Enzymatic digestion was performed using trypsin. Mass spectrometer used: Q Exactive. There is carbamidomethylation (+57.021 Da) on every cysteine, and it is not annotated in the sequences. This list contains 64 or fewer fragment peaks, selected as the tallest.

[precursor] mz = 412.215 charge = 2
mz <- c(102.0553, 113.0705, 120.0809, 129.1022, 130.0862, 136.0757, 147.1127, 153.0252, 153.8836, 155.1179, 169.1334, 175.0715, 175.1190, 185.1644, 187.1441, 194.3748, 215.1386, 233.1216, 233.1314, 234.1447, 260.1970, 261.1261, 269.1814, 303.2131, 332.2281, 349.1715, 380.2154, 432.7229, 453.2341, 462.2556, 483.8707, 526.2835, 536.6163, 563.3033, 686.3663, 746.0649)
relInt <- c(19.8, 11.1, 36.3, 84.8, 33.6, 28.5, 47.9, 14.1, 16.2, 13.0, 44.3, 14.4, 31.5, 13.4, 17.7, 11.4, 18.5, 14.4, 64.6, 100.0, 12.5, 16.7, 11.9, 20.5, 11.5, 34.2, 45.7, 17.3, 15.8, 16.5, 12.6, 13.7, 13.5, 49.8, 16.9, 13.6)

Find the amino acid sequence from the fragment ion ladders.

A neutral mass of 822.415 Da follows from the precursor at m/z 412.215 with charge 2+.

y series read C-terminus first; origin at water plus a proton (19.018):
y1 147.1127: +128.0949 = K
y2 234.1447: +87.0320 = S
y3 349.1715: +115.0268 = D
y4 462.2556: +113.0841 = L/I
y5 563.3033: +101.0477 = T
From: last y ion; to: whole peptide (MH+); difference: 260.12 = perhaps L/I + M(+15.99), or P + Y (order unknown)

Result: [260.12]TLDSK, incomplete where a mass is shown. Any L could be I.

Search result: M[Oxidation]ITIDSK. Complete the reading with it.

The gap of 260.12 is M[Oxidation]I, calculated 260.119.
Its calculated mass is 822.416 Da, and the precursor gives 822.415.

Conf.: secure
Marked peaks:
129.1022: y1-H2O+
130.0862: y1-NH3+
147.1127: y1+
233.1314: a2+
234.1447: y2+
261.1261: b2+
349.1715: y3+
380.2154: prec-CH4SO++
462.2556: y4+
526.2835: b5-CH4SO+
563.3033: y5+